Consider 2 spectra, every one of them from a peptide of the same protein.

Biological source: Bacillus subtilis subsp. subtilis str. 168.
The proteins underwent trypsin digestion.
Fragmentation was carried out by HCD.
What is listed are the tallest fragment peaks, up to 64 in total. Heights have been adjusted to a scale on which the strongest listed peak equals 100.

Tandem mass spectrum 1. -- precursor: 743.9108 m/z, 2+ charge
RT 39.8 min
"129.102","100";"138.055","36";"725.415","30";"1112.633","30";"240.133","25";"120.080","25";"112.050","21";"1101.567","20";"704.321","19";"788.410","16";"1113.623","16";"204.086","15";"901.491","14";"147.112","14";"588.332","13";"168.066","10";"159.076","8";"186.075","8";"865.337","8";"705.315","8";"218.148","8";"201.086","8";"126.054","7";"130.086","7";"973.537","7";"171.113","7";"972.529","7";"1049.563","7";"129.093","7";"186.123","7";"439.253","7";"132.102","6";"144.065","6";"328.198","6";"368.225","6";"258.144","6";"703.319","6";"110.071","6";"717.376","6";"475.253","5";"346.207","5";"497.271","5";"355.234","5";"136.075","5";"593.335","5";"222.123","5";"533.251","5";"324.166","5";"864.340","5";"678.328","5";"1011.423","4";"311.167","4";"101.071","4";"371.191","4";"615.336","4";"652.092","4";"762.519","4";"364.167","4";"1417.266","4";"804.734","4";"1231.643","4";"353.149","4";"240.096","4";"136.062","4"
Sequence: EKKEAIAELEQAK (firm)
Fragment matches: 101.071: immonium Q; 129.102: y1-H2O+; 130.086: y1-NH3+; 147.112: y1+; 218.148: y2+; 240.133: b2-H2O+; 258.144: b2+; 328.198: y3-H2O+; 346.207: y3+; 368.225: b3-H2O+; 371.191: LEQ internal; 475.253: y4+; 497.271: b4-H2O+; 588.332: y5+; 615.336: y11++; 717.376: y6+; 788.410: y7+; 901.491: y8+; 972.529: y9+; 973.537: y9+ iso1; 1101.567: y10+

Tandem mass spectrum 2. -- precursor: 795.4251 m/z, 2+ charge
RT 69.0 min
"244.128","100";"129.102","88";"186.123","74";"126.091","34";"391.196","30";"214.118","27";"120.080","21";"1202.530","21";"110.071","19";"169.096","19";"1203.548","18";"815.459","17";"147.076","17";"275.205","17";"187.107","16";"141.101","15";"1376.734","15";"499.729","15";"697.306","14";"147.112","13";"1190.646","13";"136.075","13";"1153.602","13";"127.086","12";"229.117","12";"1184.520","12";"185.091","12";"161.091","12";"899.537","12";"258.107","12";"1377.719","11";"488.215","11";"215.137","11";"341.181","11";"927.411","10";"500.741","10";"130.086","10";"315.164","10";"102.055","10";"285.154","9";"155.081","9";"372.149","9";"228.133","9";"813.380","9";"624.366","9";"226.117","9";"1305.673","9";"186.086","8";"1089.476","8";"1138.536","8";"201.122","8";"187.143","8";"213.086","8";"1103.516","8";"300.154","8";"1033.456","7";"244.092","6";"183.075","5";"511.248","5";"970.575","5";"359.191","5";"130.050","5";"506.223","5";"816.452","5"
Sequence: NVADGYAHNFLIKK (firm)
Fragment matches: 110.071: immonium H; 120.080: immonium F; 129.102: y1-H2O+; 130.086: y1-NH3+; 136.075: immonium Y; 147.112: y1+; 186.123: a2+; 214.118: b2+; 244.092: ADG internal; 275.205: y2+; 285.154: b3+; 899.537: y7+; 970.575: y8+; 1089.476: b10+; 1184.520: b11-H2O+; 1190.646: y10+; 1202.530: b11+; 1305.673: y11+; 1376.734: y12+

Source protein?
Large ribosomal subunit protein bL9 (rplI, P37437).

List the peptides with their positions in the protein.
NVADGYAHNFLIKK (20-33), EKKEAIAELEQAK (54-66).

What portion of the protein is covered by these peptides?
27 of 149 residues (18%).